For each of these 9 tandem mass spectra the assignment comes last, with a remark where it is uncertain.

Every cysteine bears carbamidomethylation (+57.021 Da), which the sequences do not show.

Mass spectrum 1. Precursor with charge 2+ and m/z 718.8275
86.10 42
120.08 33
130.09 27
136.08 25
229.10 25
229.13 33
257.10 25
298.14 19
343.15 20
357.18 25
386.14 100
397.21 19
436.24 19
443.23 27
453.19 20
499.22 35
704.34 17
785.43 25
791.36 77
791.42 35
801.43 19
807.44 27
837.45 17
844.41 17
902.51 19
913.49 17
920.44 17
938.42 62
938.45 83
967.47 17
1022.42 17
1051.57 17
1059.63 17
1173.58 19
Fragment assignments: 938.45 = y(7) | 499.22 = b(4) | 791.42 = y(6) | 920.44 = y(7)-H2O
First choice: HTPYM(+15.99)VQPEYR
Reliability: low

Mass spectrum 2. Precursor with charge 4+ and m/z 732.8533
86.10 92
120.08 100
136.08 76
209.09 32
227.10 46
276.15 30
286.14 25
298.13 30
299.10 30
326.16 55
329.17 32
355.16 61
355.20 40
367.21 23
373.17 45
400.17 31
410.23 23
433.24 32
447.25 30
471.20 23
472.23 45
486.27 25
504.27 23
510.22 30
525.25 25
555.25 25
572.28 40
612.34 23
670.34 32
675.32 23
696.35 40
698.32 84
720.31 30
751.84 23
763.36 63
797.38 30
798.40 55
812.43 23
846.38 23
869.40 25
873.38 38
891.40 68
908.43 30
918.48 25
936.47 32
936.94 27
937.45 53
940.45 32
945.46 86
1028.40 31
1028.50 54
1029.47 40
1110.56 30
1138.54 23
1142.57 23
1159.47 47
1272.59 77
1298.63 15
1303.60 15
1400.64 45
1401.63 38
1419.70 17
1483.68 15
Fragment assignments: 120.08 = F immonium | 86.10 = L/I immonium | 698.32 = b(6) | 1272.59 = y(9) | 891.40 = y(6) | 763.36 = y(5) | 355.16 = b(3)-H2O | 798.40 = y(12)-NH3 2+ | 227.10 = b(2)-NH3 | 373.17 = b(3) | 1400.64 = y(10) | 936.47 = y(15) 2+ | 670.34 = a(6) | 1298.63 = b(12)-H2O
First choice: DKEPEVVFIGDSLVQLMHQCEIWR
Reliability: fairly high
Molecular formula: C130H202N34O39S2 | Intensity explained: 34% | Backbone bonds with an ion: 7 of 23

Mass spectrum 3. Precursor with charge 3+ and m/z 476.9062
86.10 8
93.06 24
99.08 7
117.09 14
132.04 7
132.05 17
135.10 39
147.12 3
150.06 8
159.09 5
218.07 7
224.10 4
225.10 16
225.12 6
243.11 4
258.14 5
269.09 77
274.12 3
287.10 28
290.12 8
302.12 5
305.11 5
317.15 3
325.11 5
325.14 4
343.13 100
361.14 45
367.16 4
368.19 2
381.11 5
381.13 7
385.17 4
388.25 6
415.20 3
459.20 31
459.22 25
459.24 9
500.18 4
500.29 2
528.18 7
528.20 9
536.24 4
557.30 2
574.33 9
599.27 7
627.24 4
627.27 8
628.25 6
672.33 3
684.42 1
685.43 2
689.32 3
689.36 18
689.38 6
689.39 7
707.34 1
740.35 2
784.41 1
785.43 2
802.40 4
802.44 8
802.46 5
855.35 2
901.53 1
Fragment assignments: 689.36 = y(5) | 574.33 = y(4) | 86.10 = L/I immonium | 627.27 = b(5) | 802.44 = y(6) | 599.27 = a(5) | 528.18 = b(4) | 388.25 = y(3) | 159.09 = W immonium | 258.14 = y(2)-NH3 | 672.33 = y(5)-NH3 | 557.30 = y(4)-NH3 | 740.35 = b(6) | 785.43 = y(6)-NH3 | 901.53 = y(7)
First choice: GCYFVLDWLQK
Reliability: fairly high
Molecular formula: C68H97N15O17S | Intensity explained: 13% | Backbone bonds with an ion: 5 of 10

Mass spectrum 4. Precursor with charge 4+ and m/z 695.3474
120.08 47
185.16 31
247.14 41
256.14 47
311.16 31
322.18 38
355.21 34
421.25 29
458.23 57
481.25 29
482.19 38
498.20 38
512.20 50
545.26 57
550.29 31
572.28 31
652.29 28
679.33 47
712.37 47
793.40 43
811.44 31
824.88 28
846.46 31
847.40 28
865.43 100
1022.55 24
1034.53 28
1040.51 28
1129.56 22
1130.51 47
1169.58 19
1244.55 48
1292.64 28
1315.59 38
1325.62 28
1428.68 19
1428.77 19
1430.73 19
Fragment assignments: 865.43 = y(6) | 1244.55 = y(9) | 712.37 = b(6) | 679.33 = y(5) | 1315.59 = y(10) | 550.29 = y(4) | 811.44 = b(7) | 421.25 = y(3) | 847.40 = y(6)-H2O | 1022.55 = b(9)-H2O | 1428.68 = y(11)
First choice: LVTDPWVTQPVNLADYTWEEVFR
Reliability: fairly high
Molecular formula: C130H188N30O38 | Intensity explained: 32% | Backbone bonds with an ion: 9 of 22

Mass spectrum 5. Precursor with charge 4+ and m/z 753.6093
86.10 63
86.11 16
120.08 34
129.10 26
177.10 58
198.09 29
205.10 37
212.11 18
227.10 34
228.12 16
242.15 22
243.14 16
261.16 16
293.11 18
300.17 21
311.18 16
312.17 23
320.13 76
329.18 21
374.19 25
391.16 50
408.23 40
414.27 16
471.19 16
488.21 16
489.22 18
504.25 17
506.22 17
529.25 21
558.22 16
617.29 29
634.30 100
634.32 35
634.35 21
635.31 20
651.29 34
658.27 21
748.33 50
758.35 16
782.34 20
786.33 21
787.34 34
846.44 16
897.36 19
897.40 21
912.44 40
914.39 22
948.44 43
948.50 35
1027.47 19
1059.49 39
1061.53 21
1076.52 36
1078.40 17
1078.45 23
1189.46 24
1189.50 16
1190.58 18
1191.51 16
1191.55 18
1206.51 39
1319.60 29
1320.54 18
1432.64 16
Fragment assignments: 320.13 = b(3) | 86.10 = L/I immonium | 177.10 = a(2) | 391.16 = b(4) | 408.23 = y(3) | 1059.49 = y(9)-NH3 | 205.10 = b(2) | 1076.52 = y(9) | 948.50 = y(8) | 634.32 = y(5) | 120.08 = F immonium | 617.29 = y(5)-NH3 | 129.10 = y(1)-H2O | 782.34 = b(13)-NH3 2+ | 1190.58 = y(19) 2+ | 504.25 = b(5) | 846.44 = y(14)-H2O 2+ | 261.16 = y(2)
First choice: GFDALQYQEHLDYEIIQSLNPEFNK
Reliability: fairly high
Molecular formula: C137H199N33O44 | Intensity explained: 37% | Backbone bonds with an ion: 10 of 24

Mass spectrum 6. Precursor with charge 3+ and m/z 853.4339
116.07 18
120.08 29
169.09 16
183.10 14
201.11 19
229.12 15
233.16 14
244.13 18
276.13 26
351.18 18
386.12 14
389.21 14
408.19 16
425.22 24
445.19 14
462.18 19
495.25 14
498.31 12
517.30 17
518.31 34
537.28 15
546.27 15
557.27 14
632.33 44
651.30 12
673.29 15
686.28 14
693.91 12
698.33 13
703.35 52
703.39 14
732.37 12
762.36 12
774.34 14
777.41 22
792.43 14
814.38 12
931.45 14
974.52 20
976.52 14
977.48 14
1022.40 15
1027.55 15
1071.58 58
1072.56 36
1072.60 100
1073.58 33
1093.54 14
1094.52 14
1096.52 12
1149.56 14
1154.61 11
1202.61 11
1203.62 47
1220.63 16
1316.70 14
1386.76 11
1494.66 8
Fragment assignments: 703.35 = y(6)-NH3 | 632.33 = b(5) | 120.08 = F immonium | 425.22 = y(7) 2+ | 517.30 = b(4) | 389.21 = b(3) | 976.52 = b(16) 2+ | 1149.56 = y(9)
First choice: FLQKDIFEIGAFNWEIMESLK
Reliability: fairly high
Molecular formula: C121H180N26O33S | Intensity explained: 18% | Backbone bonds with an ion: 6 of 20

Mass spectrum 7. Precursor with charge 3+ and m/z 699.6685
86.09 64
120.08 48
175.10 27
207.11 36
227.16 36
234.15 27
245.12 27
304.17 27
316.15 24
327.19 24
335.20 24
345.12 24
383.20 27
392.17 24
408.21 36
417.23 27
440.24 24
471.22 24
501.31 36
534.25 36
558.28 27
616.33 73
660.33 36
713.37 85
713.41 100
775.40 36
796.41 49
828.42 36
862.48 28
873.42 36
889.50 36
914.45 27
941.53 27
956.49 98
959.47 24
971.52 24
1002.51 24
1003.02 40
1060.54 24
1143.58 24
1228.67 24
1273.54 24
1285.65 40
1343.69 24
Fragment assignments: 713.41 = y(6) | 956.49 = y(8) | 616.33 = y(5) | 1285.65 = y(11) | 534.25 = b(5) | 828.42 = y(7) | 207.11 = a(2) | 501.31 = y(4)
First choice: SFIGEFMESLQDPDLNVR
Reliability: fairly high
Molecular formula: C92H141N23O31S | Intensity explained: 29% | Backbone bonds with an ion: 7 of 17

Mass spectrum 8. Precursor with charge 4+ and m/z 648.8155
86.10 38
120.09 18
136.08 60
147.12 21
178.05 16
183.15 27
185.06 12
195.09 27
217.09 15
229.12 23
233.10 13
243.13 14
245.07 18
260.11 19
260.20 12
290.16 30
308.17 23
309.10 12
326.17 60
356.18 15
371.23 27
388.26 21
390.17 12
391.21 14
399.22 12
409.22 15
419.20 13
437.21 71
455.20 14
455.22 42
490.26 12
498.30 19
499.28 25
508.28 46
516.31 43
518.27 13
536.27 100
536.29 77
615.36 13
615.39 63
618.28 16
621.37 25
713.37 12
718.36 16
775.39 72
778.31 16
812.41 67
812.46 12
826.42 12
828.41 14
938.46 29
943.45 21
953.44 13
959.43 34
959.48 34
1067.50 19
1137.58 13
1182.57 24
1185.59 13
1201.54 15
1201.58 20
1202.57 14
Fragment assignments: 536.27 = b(9) 2+ | 615.39 = y(5) | 326.17 = int PID | 516.31 = y(4) | 86.10 = L/I immonium | 938.46 = y(7) | 371.23 = y(3)-NH3 | 499.28 = y(4)-NH3 | 1182.57 = y(9) | 147.12 = y(1) | 388.26 = y(3) | 1067.50 = y(8) | 618.28 = int PIDEY | 778.31 = int PIDEYC
First choice: KGFEVIYM(+15.99)SEPIDEYCVQQLK
Reliability: fairly high
Molecular formula: C116H178N26O37S2 | Intensity explained: 31% | Backbone bonds with an ion: 8 of 20

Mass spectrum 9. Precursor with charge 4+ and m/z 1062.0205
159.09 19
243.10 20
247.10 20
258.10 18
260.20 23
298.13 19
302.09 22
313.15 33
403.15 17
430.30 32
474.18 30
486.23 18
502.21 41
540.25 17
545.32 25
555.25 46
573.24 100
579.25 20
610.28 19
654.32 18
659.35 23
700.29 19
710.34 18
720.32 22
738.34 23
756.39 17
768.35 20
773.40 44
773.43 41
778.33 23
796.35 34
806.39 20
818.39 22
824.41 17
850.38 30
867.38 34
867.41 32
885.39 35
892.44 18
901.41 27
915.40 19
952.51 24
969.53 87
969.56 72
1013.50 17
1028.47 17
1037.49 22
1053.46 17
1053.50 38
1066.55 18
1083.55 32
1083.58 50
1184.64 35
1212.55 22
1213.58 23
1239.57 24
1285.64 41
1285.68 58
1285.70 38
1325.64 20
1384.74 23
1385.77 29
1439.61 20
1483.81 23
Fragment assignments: 573.24 = b(6) | 969.53 = y(9) | 1285.68 = y(12) | 1083.58 = y(10) | 555.25 = b(6)-H2O | 773.40 = y(7) | 502.21 = b(5) | 1053.50 = b(11) | 1184.64 = y(11) | 885.39 = b(9) | 867.38 = b(9)-H2O | 313.15 = int PNT | 430.30 = y(4) | 545.32 = y(5) | 952.51 = y(9)-NH3 | 1239.57 = b(12) | 260.20 = y(2) | 1483.81 = y(14) | 1384.74 = y(13) | 298.13 = b(3)-H2O | 1066.55 = y(10)-NH3 | 654.32 = int PAWEAV | 756.39 = y(7)-NH3 | 403.15 = int TDAD
First choice: VTDADAPNTPAWEAVYTILNDDGGQFVVTTNPVNNDGILK
Reliability: fairly high
Molecular formula: C187H286N48O65 | Intensity explained: 47% | Backbone bonds with an ion: 15 of 39

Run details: The sample analysed here came from Homo sapiens. For digestion, trypsin was used. Acquisition was done on TripleTOF 5600.